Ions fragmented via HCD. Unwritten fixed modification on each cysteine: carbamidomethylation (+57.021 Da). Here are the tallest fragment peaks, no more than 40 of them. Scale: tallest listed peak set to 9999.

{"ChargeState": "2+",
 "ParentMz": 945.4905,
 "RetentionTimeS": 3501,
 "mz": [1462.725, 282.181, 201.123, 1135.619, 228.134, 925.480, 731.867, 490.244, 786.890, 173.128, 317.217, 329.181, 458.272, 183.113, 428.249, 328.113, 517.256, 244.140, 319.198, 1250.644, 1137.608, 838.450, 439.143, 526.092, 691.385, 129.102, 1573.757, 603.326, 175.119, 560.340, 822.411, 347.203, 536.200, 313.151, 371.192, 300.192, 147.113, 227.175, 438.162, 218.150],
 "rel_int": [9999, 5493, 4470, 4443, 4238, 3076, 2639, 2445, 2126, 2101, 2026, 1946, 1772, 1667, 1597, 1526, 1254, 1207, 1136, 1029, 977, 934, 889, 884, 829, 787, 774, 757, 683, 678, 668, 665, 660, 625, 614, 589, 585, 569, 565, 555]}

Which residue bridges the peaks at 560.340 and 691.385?
Gap 131.045: methionine (M), residue mass 131.040.

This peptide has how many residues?
17 residues.

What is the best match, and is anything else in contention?
VTVQPDDPISFMQLTAK [99%]

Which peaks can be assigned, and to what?
1462.725 -> y13+, 282.181 -> b3-H2O+, 201.123 -> b2+, 1135.619 -> y10+, 228.134 -> int VQ, 925.480 -> y8+, 731.867 -> y13++, 786.890 -> y14-H2O++, 173.128 -> a2+, 329.181 -> int TVQ, 183.113 -> b2-H2O+, 428.249 -> b4+, 328.113 -> int PDD, 319.198 -> y3+, 1250.644 -> y11+, 838.450 -> y7+, 691.385 -> y6+, 129.102 -> y1-H2O+, 1573.757 -> y14-NH3+, 560.340 -> y5+, 300.192 -> b3+, 147.113 -> y1+, 218.150 -> y2+

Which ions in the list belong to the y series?
y1, y2, y3, y5, y6, y7, y8, y10, y11 and y13.

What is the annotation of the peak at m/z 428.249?
The peak at m/z 428.249 is assigned to b4+, which represents the first 4 residues (VTVQ), charge 1+.

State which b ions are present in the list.
b2, b3 and b4.